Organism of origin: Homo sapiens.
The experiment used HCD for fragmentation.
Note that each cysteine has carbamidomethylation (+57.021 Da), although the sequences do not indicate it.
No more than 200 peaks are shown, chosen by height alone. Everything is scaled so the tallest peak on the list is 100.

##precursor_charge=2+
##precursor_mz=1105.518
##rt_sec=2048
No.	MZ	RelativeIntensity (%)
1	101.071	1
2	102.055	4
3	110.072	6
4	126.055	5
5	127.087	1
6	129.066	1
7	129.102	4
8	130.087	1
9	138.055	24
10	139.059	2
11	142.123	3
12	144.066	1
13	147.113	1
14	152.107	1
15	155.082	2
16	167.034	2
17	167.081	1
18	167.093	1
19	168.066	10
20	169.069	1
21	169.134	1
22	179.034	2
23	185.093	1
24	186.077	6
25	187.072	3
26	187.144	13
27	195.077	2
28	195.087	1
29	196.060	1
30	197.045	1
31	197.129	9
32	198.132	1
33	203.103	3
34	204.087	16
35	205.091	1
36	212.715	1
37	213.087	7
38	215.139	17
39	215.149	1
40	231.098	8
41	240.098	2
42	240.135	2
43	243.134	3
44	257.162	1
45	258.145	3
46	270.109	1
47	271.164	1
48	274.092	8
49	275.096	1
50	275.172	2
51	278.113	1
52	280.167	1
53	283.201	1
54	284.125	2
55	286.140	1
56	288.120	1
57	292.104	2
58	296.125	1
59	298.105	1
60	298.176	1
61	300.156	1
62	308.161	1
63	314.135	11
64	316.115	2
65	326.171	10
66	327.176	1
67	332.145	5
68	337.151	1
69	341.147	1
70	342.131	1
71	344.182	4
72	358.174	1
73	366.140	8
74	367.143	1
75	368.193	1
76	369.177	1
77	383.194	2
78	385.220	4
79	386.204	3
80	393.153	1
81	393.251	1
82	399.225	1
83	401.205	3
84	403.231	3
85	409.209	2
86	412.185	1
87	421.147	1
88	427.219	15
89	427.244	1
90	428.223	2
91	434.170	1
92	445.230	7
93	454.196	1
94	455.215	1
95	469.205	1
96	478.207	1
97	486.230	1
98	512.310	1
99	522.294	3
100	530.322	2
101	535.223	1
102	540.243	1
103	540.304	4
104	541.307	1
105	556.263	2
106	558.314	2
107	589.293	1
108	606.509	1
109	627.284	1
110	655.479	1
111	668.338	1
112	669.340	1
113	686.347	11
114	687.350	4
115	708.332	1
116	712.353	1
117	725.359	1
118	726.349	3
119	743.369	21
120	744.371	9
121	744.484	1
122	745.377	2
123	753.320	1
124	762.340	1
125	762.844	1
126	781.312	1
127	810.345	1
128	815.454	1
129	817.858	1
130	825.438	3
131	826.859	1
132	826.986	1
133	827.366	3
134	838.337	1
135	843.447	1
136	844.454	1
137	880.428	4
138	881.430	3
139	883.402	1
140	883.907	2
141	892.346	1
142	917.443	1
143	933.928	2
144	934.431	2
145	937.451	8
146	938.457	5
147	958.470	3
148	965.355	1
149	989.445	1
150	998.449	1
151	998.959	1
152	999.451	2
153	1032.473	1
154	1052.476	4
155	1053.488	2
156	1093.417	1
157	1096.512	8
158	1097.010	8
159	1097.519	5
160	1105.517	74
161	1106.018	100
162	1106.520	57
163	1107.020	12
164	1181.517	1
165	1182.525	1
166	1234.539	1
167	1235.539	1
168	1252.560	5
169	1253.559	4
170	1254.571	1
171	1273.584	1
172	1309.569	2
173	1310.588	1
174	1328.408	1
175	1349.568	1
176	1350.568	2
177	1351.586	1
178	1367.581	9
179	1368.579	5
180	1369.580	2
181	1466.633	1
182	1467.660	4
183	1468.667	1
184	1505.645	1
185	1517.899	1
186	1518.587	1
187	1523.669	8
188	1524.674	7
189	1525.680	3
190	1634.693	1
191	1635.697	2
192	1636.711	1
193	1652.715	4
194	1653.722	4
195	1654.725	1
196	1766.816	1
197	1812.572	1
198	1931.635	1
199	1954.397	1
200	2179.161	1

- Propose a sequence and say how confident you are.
  LTETIEGVDAEDGHGPGEQQK
Reliability: 0.99

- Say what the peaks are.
  147.113 y(1)+, 275.172 y(2)+, 403.231 y(3)+, 589.293 y(5)+, 686.347 y(6)+, 743.369 y(7)+, 880.428 y(8)+, 937.451 y(9)+, 1052.476 y(10)+, 1181.517 y(11)+, 1252.560 y(12)+, 1367.581 y(13)+, 1523.669 y(15)+, 762.340 y(15)++, 1652.715 y(16)+, 826.859 y(16)++, 883.402 y(17)++, 933.928 y(18)++, 998.449 y(19)++, 215.139 b(2)+, 344.182 b(3)+, 445.230 b(4)+, 558.314 b(5)+, 843.447 b(8)+, 958.470 b(9)+, 1273.584 b(12)+, 1467.660 b(14)+, 762.844 b(15)++, 129.102 y(1)-H2O+, 130.087 y(1)-NH3+, 257.162 y(2)-H2O+, 258.145 y(2)-NH3+, 385.220 y(3)-H2O+, 386.204 y(3)-NH3+, 668.338 y(6)-H2O+, 725.359 y(7)-H2O+, 726.349 y(7)-NH3+, 1234.539 y(12)-H2O+, 1235.539 y(12)-NH3+, 1349.568 y(13)-H2O+, 1350.568 y(13)-NH3+, 1634.693 y(16)-H2O+, 1635.697 y(16)-NH3+, 817.858 y(16)-H2O++, 989.445 y(19)-H2O++, 197.129 b(2)-H2O+, 326.171 b(3)-H2O+, 427.219 b(4)-H2O+, 540.304 b(5)-H2O+, 825.438 b(8)-H2O+, 187.144 a(2)+, 530.322 a(5)+, 815.454 a(8)+, 1096.512 prec-H2O++, 1105.517 prec++, 127.087 internal-GP-CO, 155.082 internal-GP, 167.093 internal-GH-CO, 187.072 internal-EG, 195.087 internal-GH, 203.103 internal-TE-CO, 213.087 internal-TE-H2O, 231.098 internal-TE, 243.134 internal-IE, 284.125 internal-PGE, 286.140 internal-EGV, 298.105 internal-DAE-H2O, 300.156 internal-IEG, 314.135 internal-TET-H2O, 316.115 internal-DAE, 332.145 internal-TET, 341.147 internal-GPGE, 399.225 internal-IEGV, 401.205 internal-TIEG, 412.185 internal-PGEQ, 540.243 internal-PGEQQ, 101.071 imm. Q, 102.055 imm. E, 110.072 imm. H, 198.132 b(2)-H2O+ iso1, 327.176 b(3)-H2O+ iso1, 428.223 b(4)-H2O+ iso1, 541.307 b(5)-H2O+ iso1, 669.340 y(6)-H2O+ iso1, 687.350 y(6)+ iso1, 744.371 y(7)+ iso1, 745.377 y(7)+ iso2, 844.454 b(8)+ iso1, 881.430 y(8)+ iso1, 934.431 y(18)++ iso1, 938.457 y(9)+ iso1, 998.959 y(19)++ iso1, 1053.488 y(10)+ iso1, 1097.010 prec-H2O++ iso1, 1097.519 prec-H2O++ iso2, 1106.018 prec++ iso1, 1106.520 prec++ iso2, 1107.020 prec++ iso3, 1182.525 y(11)+ iso1, 1253.559 y(12)+ iso1, 1254.571 y(12)+ iso2, 1368.579 y(13)+ iso1, 1369.580 y(13)+ iso2, 1468.667 b(14)+ iso1, 1524.674 y(15)+ iso1, 1525.680 y(15)+ iso2, 1636.711 y(16)-NH3+ iso1, 1653.722 y(16)+ iso1, 1654.725 y(16)+ iso2

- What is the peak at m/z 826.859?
  m/z 826.859: y(16)++, the last 16 residues (EGVDAEDGHGPGEQQK), charge 2+.

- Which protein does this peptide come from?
  Complement factor B (CFB, P00751), residues 238 to 258.